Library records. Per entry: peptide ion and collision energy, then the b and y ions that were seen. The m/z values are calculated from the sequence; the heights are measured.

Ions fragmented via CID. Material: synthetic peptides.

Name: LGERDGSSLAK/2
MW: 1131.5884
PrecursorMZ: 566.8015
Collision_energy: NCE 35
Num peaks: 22
218.150 19 y2
331.234 4 y3
358.172 1 b7++
401.688 2 b8++
417.227 23 y8++
418.266 6 y4
456.257 10 b4
458.230 5 b9++
481.749 4 y9++
493.749 4 b10++
505.298 2 y5
510.259 13 y10++
562.320 11 y6
571.283 6 b5
628.305 3 b6
677.346 8 y7
715.337 6 b7
802.369 22 b8
833.448 2 y8
915.453 60 b9
962.490 1 y9
986.490 100 b10

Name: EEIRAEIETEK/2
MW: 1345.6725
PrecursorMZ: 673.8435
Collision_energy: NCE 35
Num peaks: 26
259.092 5 b2
276.155 12 y2
310.169 4 y5++
372.177 2 b3
374.690 3 y6++
377.203 27 y3
421.224 4 b7++
485.746 8 b8++
488.259 8 y8++
506.246 14 y4
528.278 9 b4
544.801 100 y9++
599.315 10 b5
600.791 15 b10++
609.322 36 y10++
619.330 22 y5
728.357 28 b6
748.372 7 y6
819.409 13 y7
841.441 21 b7
970.484 58 b8
975.511 9 y8
1071.532 18 b9
1088.595 1 y9
1200.574 47 b10
1217.637 2 y10

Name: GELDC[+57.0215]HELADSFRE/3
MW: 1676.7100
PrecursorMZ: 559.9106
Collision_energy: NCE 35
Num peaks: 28
187.071 12 b2
300.155 7 b3
304.162 3 y2
327.148 2 y5++
356.640 2 b6++
362.667 2 y6++
415.182 2 b4
421.161 3 b7++
451.230 11 y3
477.703 22 b8++
513.221 29 b9++
538.262 25 y4
552.259 10 y9++
570.735 3 b10++
575.213 3 b5
614.251 8 b11++
632.275 17 y10++
653.289 29 y5
687.785 1 b12++
689.788 48 y11++
712.272 2 b6
724.326 24 y6
746.330 100 y12++
765.836 7 b13++
837.410 2 y7
841.315 6 b7
954.399 8 b8
1025.436 2 b9

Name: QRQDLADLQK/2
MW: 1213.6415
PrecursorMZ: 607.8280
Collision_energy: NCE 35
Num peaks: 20
275.171 6 y2
285.167 4 b2
388.255 59 y3
413.226 3 b3
414.204 8 b7++
470.746 8 b8++
503.282 12 y4
528.253 35 b4
534.775 6 b9++
543.799 2 y9++
574.320 9 y5
641.337 9 b5
687.404 33 y6
712.374 15 b6
802.430 4 y7
827.401 100 b7
930.489 4 y8
940.485 29 b8
1068.543 33 b9
1086.590 5 y9

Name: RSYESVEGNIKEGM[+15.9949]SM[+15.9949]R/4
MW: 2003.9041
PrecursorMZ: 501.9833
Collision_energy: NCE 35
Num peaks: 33
244.140 1 b2
268.627 1 b4++
312.143 5 b5++
361.677 15 b6++
366.507 2 y9+++
371.647 2 y6++
385.515 4 y10+++
407.204 3 b3
409.186 3 y3
426.198 28 b7++
428.529 18 y11+++
435.694 17 y7++
454.709 7 b8++
461.552 16 y12+++
464.897 2 b12+++
483.904 8 b13+++
490.562 14 y13+++
492.236 6 y8++
511.731 2 b9++
532.916 2 b14+++
536.246 8 b4
549.258 13 y9++
568.273 7 b10++
577.768 75 y10++
587.931 2 y15+++
613.243 1 y5
623.278 19 b5
632.320 1 b11++
642.290 100 y11++
691.824 5 y12++
722.347 19 b6
735.340 4 y13++
851.389 1 b7

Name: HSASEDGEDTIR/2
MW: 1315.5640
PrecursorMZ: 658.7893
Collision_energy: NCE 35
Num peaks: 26
225.098 39 b2
288.203 2 y2
296.135 6 b3
314.122 1 b6++
383.167 7 b4
389.251 40 y3
403.188 1 y7++
504.278 17 y4
511.225 6 y9++
512.210 10 b5
515.191 2 b10++
546.744 1 y10++
590.260 5 y11++
627.237 58 b6
633.320 3 y5
684.258 2 b7
690.342 68 y6
805.369 37 y7
813.301 15 b8
928.328 33 b9
934.411 16 y8
1021.443 49 y9
1029.376 2 b10
1092.480 100 y10
1142.460 7 b11
1179.512 66 y11

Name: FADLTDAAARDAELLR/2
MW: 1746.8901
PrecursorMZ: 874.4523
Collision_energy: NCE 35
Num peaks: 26
288.203 1 y2
334.140 4 b3
401.287 15 y3
472.270 1 y8++
507.788 2 y9++
530.330 3 y4
543.307 97 y10++
548.271 1 b5
601.367 46 y5
651.344 2 y12++
663.298 1 b6
707.886 100 y13++
716.394 11 y6
765.400 7 y14++
787.396 1 b15++
800.918 2 y15++
805.373 1 b8
943.532 1 y8
1014.569 4 y9
1032.511 4 b10
1085.606 4 y10
1147.538 43 b11
1218.575 2 b12
1347.618 17 b13
1460.702 4 b14
1573.786 13 b15

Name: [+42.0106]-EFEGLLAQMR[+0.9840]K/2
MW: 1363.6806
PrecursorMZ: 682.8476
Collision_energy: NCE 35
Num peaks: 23
304.198 5 y2
317.671 2 y5++
319.129 4 b2
435.238 28 y3
448.171 16 b3
459.266 1 y8++
505.193 29 b4
523.787 4 y9++
563.297 48 y4
597.321 36 y10++
609.795 5 b10++
618.277 71 b5
634.334 59 y5
731.361 100 b6
747.418 26 y6
802.398 87 b7
860.502 8 y7
917.524 12 y8
930.457 10 b8
1046.566 6 y9
1061.497 42 b9
1193.635 2 y10
1218.582 6 b10

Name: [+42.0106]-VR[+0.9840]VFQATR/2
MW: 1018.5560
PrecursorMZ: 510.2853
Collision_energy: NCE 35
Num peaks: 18
175.119 15 y1
276.167 32 y2
299.171 44 b2
311.669 5 y5++
337.187 2 b5++
347.204 25 y3
361.203 5 y6++
372.706 1 b6++
398.240 48 b3
439.746 60 y7++
475.262 27 y4
545.308 19 b4
622.331 68 y5
673.367 8 b5
721.399 100 y6
744.404 27 b6
845.452 13 b7
878.484 4 y7

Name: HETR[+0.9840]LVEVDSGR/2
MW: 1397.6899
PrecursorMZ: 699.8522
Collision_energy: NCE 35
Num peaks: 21
232.140 2 y2
267.109 44 b2
319.172 42 y3
368.156 6 b3
434.199 12 y4
483.256 11 b8++
516.278 2 y9++
525.242 2 b4
533.268 19 y5
631.323 2 y11++
638.326 18 b5
662.310 40 y6
737.394 13 b6
761.379 29 y7
866.437 11 b7
874.463 100 y8
965.505 13 b8
1031.548 11 y9
1080.532 25 b9
1132.596 51 y10
1261.638 4 y11

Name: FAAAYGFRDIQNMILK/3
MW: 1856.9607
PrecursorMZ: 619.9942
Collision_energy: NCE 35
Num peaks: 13
219.113 8 b2
290.150 5 b3
361.187 3 b4
524.250 4 b5
556.780 1 b10++
565.821 2 y9++
639.355 3 y10++
667.866 21 y11++
746.423 2 y6
749.398 29 y12++
784.916 10 y13++
820.435 100 y14++
855.953 11 y15++

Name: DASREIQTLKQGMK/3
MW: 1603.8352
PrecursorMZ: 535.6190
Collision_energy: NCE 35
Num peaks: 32
187.071 6 b2
278.153 5 y2
296.168 2 y5++
335.175 6 y3
336.669 5 b6++
352.710 7 y6++
400.698 7 b7++
403.234 11 y7++
430.204 5 b4
451.222 11 b8++
463.233 19 y4
467.263 7 y8++
507.764 13 b9++
523.805 100 y9++
559.247 24 b5
571.812 13 b10++
588.326 2 y10++
591.328 41 y5
635.841 6 b11++
664.352 11 b12++
666.377 5 y11++
672.331 32 b6
704.412 20 y6
709.893 20 y12++
729.872 13 b13++
745.411 5 y13++
800.390 22 b7
805.460 39 y7
901.437 16 b8
933.519 6 y8
1014.521 34 b9
1142.616 2 b10